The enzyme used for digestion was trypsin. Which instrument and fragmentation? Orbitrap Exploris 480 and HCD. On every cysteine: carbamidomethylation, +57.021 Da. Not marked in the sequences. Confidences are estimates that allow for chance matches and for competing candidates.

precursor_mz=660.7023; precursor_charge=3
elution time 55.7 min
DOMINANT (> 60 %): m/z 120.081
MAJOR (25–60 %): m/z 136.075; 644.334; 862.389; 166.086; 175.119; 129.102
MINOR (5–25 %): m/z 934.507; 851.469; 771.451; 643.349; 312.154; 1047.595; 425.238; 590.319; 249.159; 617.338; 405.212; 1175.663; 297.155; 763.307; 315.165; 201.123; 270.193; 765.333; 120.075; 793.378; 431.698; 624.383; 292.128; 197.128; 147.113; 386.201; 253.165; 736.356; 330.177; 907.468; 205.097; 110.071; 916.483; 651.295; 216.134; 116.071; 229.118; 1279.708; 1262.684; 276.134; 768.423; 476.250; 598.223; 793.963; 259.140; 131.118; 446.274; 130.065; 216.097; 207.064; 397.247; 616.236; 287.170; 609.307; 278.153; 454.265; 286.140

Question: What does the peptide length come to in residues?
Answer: It has 17 residues.

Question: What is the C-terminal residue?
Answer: Phenylalanine, F.

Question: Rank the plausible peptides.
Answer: LRPGTVFYLQSKPVDIF
Est. probability: 0.99

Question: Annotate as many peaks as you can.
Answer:
- 120.081: imm(F)
- 136.075: imm(Y)
- 166.086: y1
- 175.119: b3-H2O^2
- 934.507: b8
- 851.469: b15^2
- 771.451: b7
- 312.154: internal-PVD
- 1047.595: b9
- 425.238: internal-PVDI
- 590.319: y5
- 405.212: internal-YLQ
- 1175.663: b10
- 201.123: internal-TV
- 270.193: b2
- 624.383: b6
- 197.128: internal-PV
- 253.165: b2-NH3
- 916.483: y8-NH3
- 216.134: internal-SK
- 229.118: internal-DI
- 1262.684: b11
- 793.963: b14^2
- 216.097: internal-QS

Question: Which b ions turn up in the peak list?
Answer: b2, b6, b7, b8, b9, b10, b11, b14 and b15.

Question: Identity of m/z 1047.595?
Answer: The ion b9 accounts for m/z 1047.595: the first 9 residues (LRPGTVFYL), charge 1+.

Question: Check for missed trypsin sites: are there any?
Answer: Missed sites: 0.